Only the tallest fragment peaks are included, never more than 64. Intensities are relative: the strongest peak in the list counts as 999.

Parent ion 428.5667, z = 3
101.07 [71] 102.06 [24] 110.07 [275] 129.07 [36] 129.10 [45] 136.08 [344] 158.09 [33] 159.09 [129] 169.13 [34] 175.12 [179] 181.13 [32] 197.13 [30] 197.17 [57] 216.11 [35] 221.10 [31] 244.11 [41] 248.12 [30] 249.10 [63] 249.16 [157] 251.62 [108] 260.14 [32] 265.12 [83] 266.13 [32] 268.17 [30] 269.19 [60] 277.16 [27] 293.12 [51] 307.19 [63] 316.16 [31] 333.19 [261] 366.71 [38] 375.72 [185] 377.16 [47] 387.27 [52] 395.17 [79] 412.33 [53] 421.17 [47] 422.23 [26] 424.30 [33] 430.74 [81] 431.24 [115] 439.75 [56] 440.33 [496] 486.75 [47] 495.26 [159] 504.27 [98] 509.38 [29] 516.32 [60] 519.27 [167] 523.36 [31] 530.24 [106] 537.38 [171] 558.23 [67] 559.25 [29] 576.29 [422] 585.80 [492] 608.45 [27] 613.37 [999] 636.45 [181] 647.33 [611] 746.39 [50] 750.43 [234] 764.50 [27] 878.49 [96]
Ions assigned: 175.12 [y1 +R], 387.27 [y3 +LV], 516.32 [y4 +E], 613.37 [y5 +P], 307.19 [y5^2], 750.43 [y6 +H], 375.72 [y6^2], 878.49 [y7 +Q], 439.75 [y7^2], 504.27 [y8^2 +E], 585.80 [y9^2 +Y], 277.16 [b2 +IY], 158.09 [y1-17], 366.71 [y6-18^2], 430.74 [y7-18^2], 431.24 [y7-17^2], 495.26 [y8-18^2], 249.16 [a2], 265.12 [int(YE-28)], 266.13 [int(QH)], 293.12 [int(YE)], 377.16 [int(EQH-18)], 395.17 [int(EQH)], 421.17 [int(YEQ)], 558.23 [int(YEQH)], 101.07 [immonium Q], 102.06 [immonium E], 110.07 [immonium H], 136.08 [immonium Y]
Proposed peptide: IYEQHPELVR - near certain
Modified residues: none; Formula: C58H90N16O17; Precursor mass error: +8.8 ppm; Matched intensity: 54%; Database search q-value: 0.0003

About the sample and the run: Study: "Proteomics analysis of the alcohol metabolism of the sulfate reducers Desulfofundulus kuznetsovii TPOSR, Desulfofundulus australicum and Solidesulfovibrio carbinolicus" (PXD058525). Conditions of this sample: material: cells; genotype: wild type; treatment: electron donor: ethanol; dose: 20 mM; medium: sulfate basal medium with cobalt and vitamin B12; time: mid-exponential phase. Protease used: trypsin. The instrument was Orbitrap Exploris 480, and the fragmentation method was HCD.